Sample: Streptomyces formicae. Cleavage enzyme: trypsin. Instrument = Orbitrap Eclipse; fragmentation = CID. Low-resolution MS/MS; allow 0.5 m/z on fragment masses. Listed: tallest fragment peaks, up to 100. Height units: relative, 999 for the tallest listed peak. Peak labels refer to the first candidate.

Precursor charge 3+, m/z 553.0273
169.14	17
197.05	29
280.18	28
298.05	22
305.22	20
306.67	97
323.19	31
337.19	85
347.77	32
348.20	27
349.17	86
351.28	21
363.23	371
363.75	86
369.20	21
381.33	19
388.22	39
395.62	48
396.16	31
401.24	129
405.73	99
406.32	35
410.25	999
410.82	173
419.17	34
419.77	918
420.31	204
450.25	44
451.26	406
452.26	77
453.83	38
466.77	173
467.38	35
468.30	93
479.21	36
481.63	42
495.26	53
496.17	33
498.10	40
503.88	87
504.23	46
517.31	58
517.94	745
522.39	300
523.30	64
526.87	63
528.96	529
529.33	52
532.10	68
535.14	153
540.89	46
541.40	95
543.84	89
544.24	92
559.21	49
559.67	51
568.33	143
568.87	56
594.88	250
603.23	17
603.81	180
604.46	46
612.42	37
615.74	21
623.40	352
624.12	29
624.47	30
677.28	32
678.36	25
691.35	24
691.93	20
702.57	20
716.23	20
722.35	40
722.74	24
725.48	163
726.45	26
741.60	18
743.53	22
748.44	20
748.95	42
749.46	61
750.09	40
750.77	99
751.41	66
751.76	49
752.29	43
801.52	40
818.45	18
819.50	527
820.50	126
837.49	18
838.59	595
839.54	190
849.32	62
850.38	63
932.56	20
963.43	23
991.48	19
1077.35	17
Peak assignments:
306.67 b3++
363.23 b4++
401.24 y5-H2O++
410.25 y5++
419.77 b5++
451.26 y1
452.26 y1 M+1
466.77 y6++
468.30 b6++
517.94 b7++
522.39 y2
541.40 b2
568.33 b8++
594.88 b9-H2O++
603.81 b9++
612.42 b3
623.40 y3
725.48 b4
726.45 b4 M+1
819.50 y5
820.50 y5 M+1
838.59 b5
839.54 b5 M+1
932.56 y6
Potential peptides:
1) (+304.21)-VHAILPVTAK(+304.21) - 0.99
PTMs: a TMTpro tag on the N-terminus and a TMTpro tag on K10 | Elemental formula: C65[13C]14H135N15[15N]4O18 | Monoisotopic mass: 1656.0584 Da | Error: +1.0 ppm | Bonds covered: 8 of 9 | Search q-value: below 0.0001 | Order not shown by the fragments: V1-H2